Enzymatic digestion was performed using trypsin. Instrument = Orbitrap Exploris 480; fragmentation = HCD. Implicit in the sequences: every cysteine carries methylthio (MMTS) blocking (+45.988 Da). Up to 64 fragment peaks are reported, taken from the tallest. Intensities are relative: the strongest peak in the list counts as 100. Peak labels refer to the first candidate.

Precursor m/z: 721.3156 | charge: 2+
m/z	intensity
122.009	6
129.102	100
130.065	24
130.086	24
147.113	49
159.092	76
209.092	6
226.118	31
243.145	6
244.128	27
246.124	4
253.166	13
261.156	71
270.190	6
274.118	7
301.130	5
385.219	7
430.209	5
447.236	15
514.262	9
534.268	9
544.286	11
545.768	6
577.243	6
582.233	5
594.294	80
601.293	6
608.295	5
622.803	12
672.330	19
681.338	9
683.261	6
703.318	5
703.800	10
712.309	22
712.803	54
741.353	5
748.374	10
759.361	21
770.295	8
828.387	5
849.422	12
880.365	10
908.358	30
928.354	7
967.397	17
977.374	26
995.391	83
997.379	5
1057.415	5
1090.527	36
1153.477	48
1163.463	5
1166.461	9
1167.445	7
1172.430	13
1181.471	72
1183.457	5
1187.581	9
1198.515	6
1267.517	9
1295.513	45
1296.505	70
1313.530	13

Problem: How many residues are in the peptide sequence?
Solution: 12 residues.

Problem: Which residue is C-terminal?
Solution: The residue is lysine (K).

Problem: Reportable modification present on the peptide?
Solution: The answer is no.

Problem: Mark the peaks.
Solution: 129.102 y1-H2O+ | 130.086 y1-NH3+ | 147.113 y1+ | 159.092 imm W | 243.145 y2-H2O+ | 244.128 y2-NH3+ | 246.124 internal-SW-CO | 253.166 b2-NH3+ | 261.156 y2+ | 270.190 b2+ | 274.118 internal-SW | 301.130 internal-WN | 385.219 b3+ | 430.209 y3-NH3+ | 447.236 y3+ | 514.262 b4+ | 534.268 y4+ | 582.233 b10-H2O++ | 601.293 b5+ | 672.330 b6+ | 683.261 y5+ | 712.309 precursor-H2O++ | 712.803 precursor-NH3++ | 741.353 b7-H2O+ | 759.361 b7+ | 770.295 y6+ | 880.365 a8+ | 908.358 b8+ | 967.397 a9+ | 977.374 b9-H2O+ | 995.391 b9+ | 1057.415 y9+ | 1153.477 a10+ | 1163.463 b10-H2O+ | 1172.430 y10+ | 1181.471 b10+ | 1267.517 a11+ | 1295.513 b11+

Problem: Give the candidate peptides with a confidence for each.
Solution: IRDESASCSWNK
Reliability: 0.99

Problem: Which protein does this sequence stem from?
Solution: Xylulose kinase (Xylb, Q3MIF4), residues 346 to 357.